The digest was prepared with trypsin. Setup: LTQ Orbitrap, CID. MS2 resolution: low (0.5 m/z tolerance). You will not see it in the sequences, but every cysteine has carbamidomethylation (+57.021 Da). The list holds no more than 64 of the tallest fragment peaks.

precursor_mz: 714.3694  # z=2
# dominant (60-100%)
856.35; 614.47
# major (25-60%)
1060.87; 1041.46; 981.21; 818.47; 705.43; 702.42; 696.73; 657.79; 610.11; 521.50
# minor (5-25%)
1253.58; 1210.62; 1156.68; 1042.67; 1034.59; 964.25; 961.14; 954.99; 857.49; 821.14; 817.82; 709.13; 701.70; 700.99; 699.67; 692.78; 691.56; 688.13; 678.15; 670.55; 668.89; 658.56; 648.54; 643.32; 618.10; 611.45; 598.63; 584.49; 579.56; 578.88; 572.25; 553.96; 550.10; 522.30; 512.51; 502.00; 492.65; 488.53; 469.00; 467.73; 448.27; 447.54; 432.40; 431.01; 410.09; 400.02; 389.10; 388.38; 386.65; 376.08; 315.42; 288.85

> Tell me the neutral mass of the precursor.
The neutral mass is 1426.724 Da, from (m/z − 1.00728) × 2.

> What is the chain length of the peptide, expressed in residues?
A total of 13 residues.

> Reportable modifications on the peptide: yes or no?
Modifications to report: none.

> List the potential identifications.
ISADGKFVYASNR [confident, 99%]

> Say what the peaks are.
288.85: y2
376.08: y3
492.65: y8 2+
521.50: y9 2+
572.25: b6
578.88: y10 2+
610.11: y5
614.47: y11 2+
657.79: y12 2+
705.43: precursor-H2O 2+
709.13: y6
818.47: b8
856.35: y7
857.49: y7 M+1
964.25: b9-NH3
981.21: b9
1034.59: b10-H2O
1041.46: y9
1156.68: y10
1253.58: b12

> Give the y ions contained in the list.
y2, y3, y5, y6, y7, y8, y9, y10, y11 and y12.